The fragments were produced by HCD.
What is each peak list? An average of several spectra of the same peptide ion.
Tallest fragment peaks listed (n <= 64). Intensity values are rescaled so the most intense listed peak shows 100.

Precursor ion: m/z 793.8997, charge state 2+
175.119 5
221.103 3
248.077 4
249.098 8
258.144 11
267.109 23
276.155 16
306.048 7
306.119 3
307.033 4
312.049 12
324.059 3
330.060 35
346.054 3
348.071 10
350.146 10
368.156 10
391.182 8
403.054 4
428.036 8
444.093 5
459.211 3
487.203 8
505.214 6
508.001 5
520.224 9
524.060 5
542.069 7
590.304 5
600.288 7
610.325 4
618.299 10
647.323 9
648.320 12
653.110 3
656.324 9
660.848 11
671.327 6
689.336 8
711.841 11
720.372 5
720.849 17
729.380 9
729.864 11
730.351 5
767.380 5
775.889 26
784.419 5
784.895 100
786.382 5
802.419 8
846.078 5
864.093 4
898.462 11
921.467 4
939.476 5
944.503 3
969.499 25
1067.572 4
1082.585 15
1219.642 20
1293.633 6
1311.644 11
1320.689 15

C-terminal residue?
Lysine (K)

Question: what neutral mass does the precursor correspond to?
Neutral mass: 1585.785 Da; formula: (m/z − 1.00728) × 2.

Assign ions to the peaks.
276.155 is y2+ +EK, 391.182 is y3+ +D, 520.224 is y4+ +E, 648.320 is y5+ +K, 898.462 is y7+ +LH, 969.499 is y8+ +A, 1082.585 is y9+ +L, 1219.642 is y10+ +H, 610.325 is y10++, 1320.689 is y11+ +T, 660.848 is y11++, 729.380 is y12++ +H, 267.109 is b2+ +EH, 368.156 is b3+ +T, 505.214 is b4+ +H, 618.299 is b5+ +L, 689.336 is b6+ +A, 802.419 is b7+ +L, 939.476 is b8+ +H, 1067.572 is b9+ +K, 1311.644 is b11+ +ED, 656.324 is b11++, 720.849 is b12++ +E, 258.144 is y2-H2O+, 720.372 is y12-H2O++, 249.098 is b2-H2O+, 350.146 is b3-H2O+, 487.203 is b4-H2O+, 600.288 is b5-H2O+, 671.327 is b6-H2O+, 921.467 is b8-H2O+, 590.304 is b10-NH3++, 1293.633 is b11-H2O+, 647.323 is b11-H2O++, 711.841 is b12-H2O++, 784.895 is p-H2O++

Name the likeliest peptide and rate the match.
EHTHLALHKEDEK
Chance of being right: 0.99
Could also be: none

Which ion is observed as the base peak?
The annotation at m/z 784.895 is p-H2O++, which stands for the whole peptide after loss of water.

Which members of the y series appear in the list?
y2, y3, y4, y5, y7, y8, y9, y10, y11 and y12.